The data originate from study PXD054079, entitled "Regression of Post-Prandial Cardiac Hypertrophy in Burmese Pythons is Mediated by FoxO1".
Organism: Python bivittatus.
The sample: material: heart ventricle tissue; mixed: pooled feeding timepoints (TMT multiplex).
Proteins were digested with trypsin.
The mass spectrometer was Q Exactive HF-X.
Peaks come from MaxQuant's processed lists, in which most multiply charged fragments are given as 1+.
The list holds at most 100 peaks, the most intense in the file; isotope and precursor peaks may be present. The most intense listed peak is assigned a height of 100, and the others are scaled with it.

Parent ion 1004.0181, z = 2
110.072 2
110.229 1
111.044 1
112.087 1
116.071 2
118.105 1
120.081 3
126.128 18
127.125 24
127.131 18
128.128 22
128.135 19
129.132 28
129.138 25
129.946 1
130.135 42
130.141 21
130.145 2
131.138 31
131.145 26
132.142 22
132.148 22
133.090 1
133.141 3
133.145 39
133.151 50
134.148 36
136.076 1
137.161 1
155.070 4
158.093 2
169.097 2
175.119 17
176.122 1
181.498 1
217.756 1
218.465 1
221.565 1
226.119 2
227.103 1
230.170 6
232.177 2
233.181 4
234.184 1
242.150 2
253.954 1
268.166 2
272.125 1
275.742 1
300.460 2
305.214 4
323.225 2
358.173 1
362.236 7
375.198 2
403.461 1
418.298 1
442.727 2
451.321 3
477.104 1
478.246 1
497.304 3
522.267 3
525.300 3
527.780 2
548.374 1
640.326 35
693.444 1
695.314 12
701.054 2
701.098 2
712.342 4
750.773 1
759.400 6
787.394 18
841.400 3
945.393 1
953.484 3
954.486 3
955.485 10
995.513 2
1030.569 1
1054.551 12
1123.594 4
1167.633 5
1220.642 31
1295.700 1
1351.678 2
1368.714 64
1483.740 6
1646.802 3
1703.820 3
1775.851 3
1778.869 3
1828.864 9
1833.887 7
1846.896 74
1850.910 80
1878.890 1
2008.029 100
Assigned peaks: [(175.119, "y1 +R"), (375.198, "y3 +AE"), (522.267, "y4 +F"), (712.342, "y5 +W(+3.99)"), (953.484, "y7 +LQ"), (1123.594, "y9 +AV"), (1220.642, "y10 +P"), (362.236, "b1 +(+304.21)-G"), (525.300, "b2 +Y"), (640.326, "b3 +D"), (787.394, "b4 +F"), (955.485, "b6 +PA"), (1054.551, "b7 +V"), (1167.633, "b8 +L"), (1295.700, "b9 +Q"), (158.093, "y1-NH3"), (358.173, "y3-NH3"), (695.314, "y5-NH3"), (497.304, "a2"), (759.400, "a4"), (995.513, "parent-NH3++"), (268.166, "internal-PAV"), (112.087, "imm(R-NH3)"), (120.081, "imm(F)"), (136.076, "imm(Y)"), (305.214, "cleaved tag"), (126.128, "reporter"), (127.125, "reporter"), (127.131, "reporter"), (128.128, "reporter"), (128.135, "reporter"), (129.132, "reporter"), (129.138, "reporter"), (130.135, "reporter"), (130.141, "reporter"), (130.145, "reporter"), (131.138, "reporter"), (131.145, "reporter"), (132.142, "reporter"), (132.148, "reporter"), (133.141, "reporter"), (133.145, "reporter"), (133.151, "reporter"), (134.148, "reporter"), (176.122, "y1 M+1")]
First choice: (+304.21)-GYDFPAVLQW(+3.99)FAER
Match confidence: probable
PTMs: a TMTpro tag on the N-terminus and oxidation to kynurenine on W10
Formula: C89[13C]7H136N20[15N]2O25
Share of listed intensity explained: 60%
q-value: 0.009
Protein: EH domain-containing protein 2 (EHD2, A0A9F2MZI5)
Position in protein: 166-179
Protein's organism: Python bivittatus
Order not shown by the fragments: A12-E13